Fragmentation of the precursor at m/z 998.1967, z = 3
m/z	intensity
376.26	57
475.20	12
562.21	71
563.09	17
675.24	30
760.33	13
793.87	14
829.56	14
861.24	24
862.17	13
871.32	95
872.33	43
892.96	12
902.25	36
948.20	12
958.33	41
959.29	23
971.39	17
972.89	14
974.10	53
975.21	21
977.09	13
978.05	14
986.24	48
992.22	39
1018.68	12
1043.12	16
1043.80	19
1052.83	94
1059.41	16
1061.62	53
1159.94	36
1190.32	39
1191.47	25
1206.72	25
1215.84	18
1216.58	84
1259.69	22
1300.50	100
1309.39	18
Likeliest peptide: (tmt)-LSDSQTMPTPWLAEM(ox)TSPVISVK(tmt)
How sure: 0.98
Other possibilities: nothing close
Calculated monoisotopic mass: 2991.5703 Da
Error: -0.7 ppm
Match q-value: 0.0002
Protein: Coxsackievirus and adenovirus receptor homolog (Cxadr, P97792)
Organism: Mus musculus
Measured neutral mass: 2991.568 Da
Residues whose order the peaks leave open: L1-T6, M7-T9, P10-L12, E14-M15, P18-V19
Assigned peaks: y1 376.26 | y2 475.20 | y3 562.21 | y3+i 563.09 | y4 675.24 | y12^2 or b5 760.33 | b12^2 793.87 | b13^2 829.56 | b6 861.24 | b6+i 862.17 | y6 871.32 | y6+i 872.33 | y14-H2O^2 892.96 | y14^2 902.25 | y7 958.33 | y7+i 959.29 | y8 1059.41 | b17^2 1061.62 | b19^2 1159.94 | b9 1190.32 | b9+i 1191.47 | y9 or b20-H2O^2 1206.72 | b20^2 1216.58 | b21^2 1259.69 | b22^2 1309.39

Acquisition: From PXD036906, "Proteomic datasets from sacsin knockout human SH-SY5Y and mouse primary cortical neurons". The sample comes from Mus musculus. Protein cleavage by trypsin. The technique used to fragment the peptides was CID. Fragments were measured at unit resolution, so match them within 0.5 m/z.